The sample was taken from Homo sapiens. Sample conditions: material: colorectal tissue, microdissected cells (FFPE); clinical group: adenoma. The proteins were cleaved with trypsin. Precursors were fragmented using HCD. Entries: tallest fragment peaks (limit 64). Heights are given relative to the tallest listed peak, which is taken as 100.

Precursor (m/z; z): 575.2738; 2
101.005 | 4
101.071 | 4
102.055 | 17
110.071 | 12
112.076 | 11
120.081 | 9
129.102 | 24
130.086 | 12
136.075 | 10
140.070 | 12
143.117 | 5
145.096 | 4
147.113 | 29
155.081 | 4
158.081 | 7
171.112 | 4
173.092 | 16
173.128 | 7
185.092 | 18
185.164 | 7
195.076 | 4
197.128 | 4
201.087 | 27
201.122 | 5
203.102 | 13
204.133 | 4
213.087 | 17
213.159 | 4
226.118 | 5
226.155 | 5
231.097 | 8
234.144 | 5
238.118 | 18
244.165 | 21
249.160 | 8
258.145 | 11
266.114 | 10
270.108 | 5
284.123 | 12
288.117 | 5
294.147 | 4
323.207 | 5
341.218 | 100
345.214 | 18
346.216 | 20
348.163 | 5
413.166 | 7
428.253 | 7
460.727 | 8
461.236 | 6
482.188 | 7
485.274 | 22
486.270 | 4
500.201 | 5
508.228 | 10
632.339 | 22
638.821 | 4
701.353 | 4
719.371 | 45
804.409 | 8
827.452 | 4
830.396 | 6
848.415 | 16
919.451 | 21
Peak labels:
147.113  y1 +K
244.165  y2 +P
341.218  y3 +P
428.253  y4 +S
485.274  y5 +G
632.339  y6 +F
719.371  y7 +S
848.415  y8 +E
919.451  y9 +A
231.097  b2 +ET
129.102  y1-H2O
130.086  y1-NH3
226.155  y2-H2O
323.207  y3-H2O
830.396  y8-H2O
213.087  b2-H2O
284.123  b3-H2O
413.166  b4-H2O
500.201  b5-H2O
102.055  a1
203.102  a2
145.096  int(TA-CO)
155.081  int(TA-H2O)
173.092  int(TA)
185.092  int(SP)
201.087  int(AE)
270.108  int(AES-H2O)
288.117  int(AES)
120.081  imm(F)
Peptide candidates:
1. ETAESFGSPPK, 0.99
Elemental formula: C50H76N12O19 | Calculated monoisotopic mass: 1148.5350 Da | Precursor mass error: -1.7 ppm | Explained intensity: 66%